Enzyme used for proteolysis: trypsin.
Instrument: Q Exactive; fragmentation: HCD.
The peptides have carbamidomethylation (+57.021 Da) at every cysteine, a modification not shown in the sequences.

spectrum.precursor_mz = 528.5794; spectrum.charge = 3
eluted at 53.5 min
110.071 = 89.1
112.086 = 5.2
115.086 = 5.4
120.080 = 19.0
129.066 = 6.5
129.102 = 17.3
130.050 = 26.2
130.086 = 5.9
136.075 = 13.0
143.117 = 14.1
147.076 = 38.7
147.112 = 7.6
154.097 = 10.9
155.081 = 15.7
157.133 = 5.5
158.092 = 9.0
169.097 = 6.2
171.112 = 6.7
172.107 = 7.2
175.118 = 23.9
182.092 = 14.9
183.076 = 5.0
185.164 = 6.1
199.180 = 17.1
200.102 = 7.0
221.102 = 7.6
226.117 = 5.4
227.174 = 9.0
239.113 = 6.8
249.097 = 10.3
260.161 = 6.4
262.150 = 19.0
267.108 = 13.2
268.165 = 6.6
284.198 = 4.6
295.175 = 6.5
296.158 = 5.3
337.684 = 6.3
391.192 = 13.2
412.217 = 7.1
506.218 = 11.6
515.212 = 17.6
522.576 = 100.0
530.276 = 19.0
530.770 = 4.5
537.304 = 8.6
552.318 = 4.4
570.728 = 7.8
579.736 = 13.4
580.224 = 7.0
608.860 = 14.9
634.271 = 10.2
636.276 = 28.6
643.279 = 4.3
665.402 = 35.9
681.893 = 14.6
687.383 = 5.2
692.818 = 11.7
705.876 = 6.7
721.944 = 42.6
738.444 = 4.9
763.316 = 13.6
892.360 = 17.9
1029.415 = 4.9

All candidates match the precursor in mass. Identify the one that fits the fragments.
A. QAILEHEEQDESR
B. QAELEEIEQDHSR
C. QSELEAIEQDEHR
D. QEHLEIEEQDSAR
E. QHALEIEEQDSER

Option A, QAILEHEEQDESR. Count of matched b and y ions: 13 for A, 4 for B, 1 for C, 1 for D and 6 for E.

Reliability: 99%
What each peak is: 175.118 [y1 +R], 262.150 [y2 +S], 391.192 [y3 +E], 506.218 [y4 +D], 634.271 [y5 +Q], 763.316 [y6 +E], 892.360 [y7 +E], 1029.415 [y8 +H], 515.212 [y8(2+)], 579.736 [y9(2+) +E], 636.276 [y10(2+) +L], 692.818 [y11(2+) +I], 200.102 [b2 +QA], 158.092 [y1-NH3], 570.728 [y9-H2O(2+)], 182.092 [b2-H2O], 183.076 [b2-NH3], 295.175 [b3-H2O], 296.158 [b3-NH3], 537.304 [b5-H2O], 337.684 [b6-H2O(2+)], 172.107 [a2], 522.576 [prec-H2O(3+)], 199.180 [internal IL-CO], 227.174 [internal IL], 239.113 [internal EH-CO], 249.097 [internal EH-H2O], 267.108 [internal EH], 110.071 [H immonium], 112.086 [R-NH3 immonium]